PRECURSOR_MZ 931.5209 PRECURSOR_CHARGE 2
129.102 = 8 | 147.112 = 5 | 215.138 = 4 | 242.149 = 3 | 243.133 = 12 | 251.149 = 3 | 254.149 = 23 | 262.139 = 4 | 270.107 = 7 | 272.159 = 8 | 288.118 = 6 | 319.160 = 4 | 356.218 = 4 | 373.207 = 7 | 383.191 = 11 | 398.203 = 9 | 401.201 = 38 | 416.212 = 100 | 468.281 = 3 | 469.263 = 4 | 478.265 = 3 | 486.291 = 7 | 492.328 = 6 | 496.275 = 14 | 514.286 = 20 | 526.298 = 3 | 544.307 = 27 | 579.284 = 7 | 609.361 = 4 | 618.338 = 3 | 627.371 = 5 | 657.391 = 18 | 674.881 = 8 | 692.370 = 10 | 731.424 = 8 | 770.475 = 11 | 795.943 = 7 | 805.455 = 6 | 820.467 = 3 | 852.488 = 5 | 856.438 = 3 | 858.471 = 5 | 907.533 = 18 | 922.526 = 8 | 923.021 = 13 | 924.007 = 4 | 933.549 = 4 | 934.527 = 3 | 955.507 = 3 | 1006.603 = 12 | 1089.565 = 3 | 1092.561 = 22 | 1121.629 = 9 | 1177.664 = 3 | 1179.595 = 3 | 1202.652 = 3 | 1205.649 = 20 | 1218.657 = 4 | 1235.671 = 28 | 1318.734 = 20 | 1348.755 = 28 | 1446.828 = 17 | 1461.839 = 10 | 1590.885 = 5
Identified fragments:
| m/z | ion |
|---|---|
| 147.112 | y1 |
| 262.139 | y2 |
| 319.160 | y3 |
| 416.212 | y4 |
| 544.307 | y5 |
| 657.391 | y6 |
| 770.475 | y7 |
| 907.533 | y8 |
| 1006.603 | y9 |
| 1121.629 | y10 |
| 1235.671 | y11 |
| 618.338 | y11^2 |
| 1348.755 | y12 |
| 674.881 | y12^2 |
| 1461.839 | y13 |
| 731.424 | y13^2 |
| 1590.885 | y14 |
| 795.943 | y14^2 |
| 852.488 | y15^2 |
| 272.159 | b3 |
| 401.201 | b4 |
| 514.286 | b5 |
| 627.371 | b6 |
| 856.438 | b8 |
| 955.507 | b9 |
| 1092.561 | b10 |
| 1205.649 | b11 |
| 1318.734 | b12 |
| 1446.828 | b13 |
| 858.471 | b16^2 |
| 129.102 | y1-18 |
| 398.203 | y4-18 |
| 526.298 | y5-18 |
| 254.149 | b3-18 |
| 383.191 | b4-18 |
| 496.275 | b5-18 |
| 609.361 | b6-18 |
| 373.207 | a4 |
| 486.291 | a5 |
| 215.138 | internal-TI |
| 243.133 | internal-IE |
| 251.149 | internal-HI |
| 270.107 | internal-PGD |
| 356.218 | internal-IEI |
| 492.328 | internal-HILK |
Peptide call: GTIEIINDVHILKPGDK
Confidence: confident
Mods: none
Monoisotopic mass: 1861.0309 Da
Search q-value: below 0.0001
Organism: Nasonia vitripennis
Observed mass: 1861.027 Da

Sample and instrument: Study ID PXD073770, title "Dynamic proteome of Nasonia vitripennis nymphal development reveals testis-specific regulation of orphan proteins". Biological source: Nasonia vitripennis. Enzyme used for proteolysis: trypsin. Data were collected on Q Exactive HF.